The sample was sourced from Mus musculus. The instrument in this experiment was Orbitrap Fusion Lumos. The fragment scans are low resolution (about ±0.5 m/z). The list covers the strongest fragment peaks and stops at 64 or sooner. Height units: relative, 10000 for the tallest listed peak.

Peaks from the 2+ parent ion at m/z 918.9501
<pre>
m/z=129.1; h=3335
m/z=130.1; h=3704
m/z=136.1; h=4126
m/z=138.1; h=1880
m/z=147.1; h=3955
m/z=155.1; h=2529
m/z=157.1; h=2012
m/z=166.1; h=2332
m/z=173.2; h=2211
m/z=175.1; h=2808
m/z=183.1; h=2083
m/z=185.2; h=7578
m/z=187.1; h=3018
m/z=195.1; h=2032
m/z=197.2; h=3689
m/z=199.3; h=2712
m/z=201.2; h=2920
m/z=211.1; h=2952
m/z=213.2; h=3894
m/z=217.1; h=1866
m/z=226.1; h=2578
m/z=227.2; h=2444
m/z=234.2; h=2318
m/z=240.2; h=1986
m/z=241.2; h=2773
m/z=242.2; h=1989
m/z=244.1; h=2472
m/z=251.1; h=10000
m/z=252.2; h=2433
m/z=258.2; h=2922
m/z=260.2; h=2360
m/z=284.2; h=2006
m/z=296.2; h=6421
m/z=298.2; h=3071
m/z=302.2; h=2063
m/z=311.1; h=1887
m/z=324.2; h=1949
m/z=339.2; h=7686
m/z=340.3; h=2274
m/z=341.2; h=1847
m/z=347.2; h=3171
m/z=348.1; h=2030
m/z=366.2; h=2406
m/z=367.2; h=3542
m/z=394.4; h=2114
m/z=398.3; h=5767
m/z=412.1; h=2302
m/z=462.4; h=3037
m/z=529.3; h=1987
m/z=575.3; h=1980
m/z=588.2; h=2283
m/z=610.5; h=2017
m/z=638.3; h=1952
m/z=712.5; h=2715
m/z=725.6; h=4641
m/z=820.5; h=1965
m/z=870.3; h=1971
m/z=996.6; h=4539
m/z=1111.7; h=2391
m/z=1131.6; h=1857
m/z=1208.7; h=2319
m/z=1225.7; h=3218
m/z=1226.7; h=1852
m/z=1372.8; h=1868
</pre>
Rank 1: VIT[+79.9663]AFNDGLNHLDSLK
Match confidence: confident, 99%
Theoretical neutral mass: 1835.8819 Da
Mass error: +2.0 ppm
Organism: Mus musculus
Residues whose order the peaks leave open: V1-I2, G8-N10
Fragment annotation:
ion	m/z
y1-18	129.1
y1	147.1
a2	185.2
b2-18	195.1
b2	213.2
y2	260.2
b3-98	296.2
y3	347.2
a3	366.2
b4-98	367.2
b3	394.4
y4	462.4
y5	575.3
y6	712.5
y15-98^2	820.5
y9	996.6
y10	1111.7
y11-17	1208.7
y11	1225.7
y11 M+1	1226.7
y12	1372.8